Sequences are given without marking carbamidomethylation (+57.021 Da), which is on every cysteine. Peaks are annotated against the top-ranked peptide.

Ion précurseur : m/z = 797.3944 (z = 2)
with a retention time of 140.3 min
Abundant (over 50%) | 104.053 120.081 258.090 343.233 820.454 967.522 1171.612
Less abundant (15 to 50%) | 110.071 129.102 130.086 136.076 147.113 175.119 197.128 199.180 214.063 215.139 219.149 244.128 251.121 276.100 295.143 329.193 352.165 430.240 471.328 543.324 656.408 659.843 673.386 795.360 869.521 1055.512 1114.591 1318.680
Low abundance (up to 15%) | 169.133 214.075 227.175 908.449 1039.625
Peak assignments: 120.081 -> F immonium, 1171.612 -> y10, 258.090 -> b3-H2O, 104.053 -> M immonium, 967.522 -> y8, 820.454 -> y7, 343.233 -> y3, 471.328 -> y4, 129.102 -> y1-H2O, 673.386 -> y6, 1318.680 -> y11, 147.113 -> y1, 1114.591 -> y9, 352.165 -> FGF internal, 276.100 -> b3, 244.128 -> DK internal, 659.843 -> y11++, 130.086 -> y1-NH3, 197.128 -> PV internal, 295.143 -> FF internal, 169.133 -> PV-CO internal
Putative IDs:
  GSMFGFFFSDKPVK | firm
Mass error: +2.8 ppm
Matched intensity: 68%
Backbone bonds with an ion: 9 of 13
Measured neutral mass: 1592.774 Da

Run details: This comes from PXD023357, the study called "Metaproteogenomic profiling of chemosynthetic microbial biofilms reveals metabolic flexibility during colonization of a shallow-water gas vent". Recorded for this sample: organism: microbial mat metagenome (Epsilon- and Gammaproteobacteria); material: filamentous microbial biofilm; setting: shallow-water marine gas vent, about 3 m depth; extract: total protein, Laemmli buffer and urea, in-gel trypsin digest; method: label-free nanoLC-MS/MS, C18, Q Exactive HF, data-dependent acquisition. Protein cleavage by trypsin.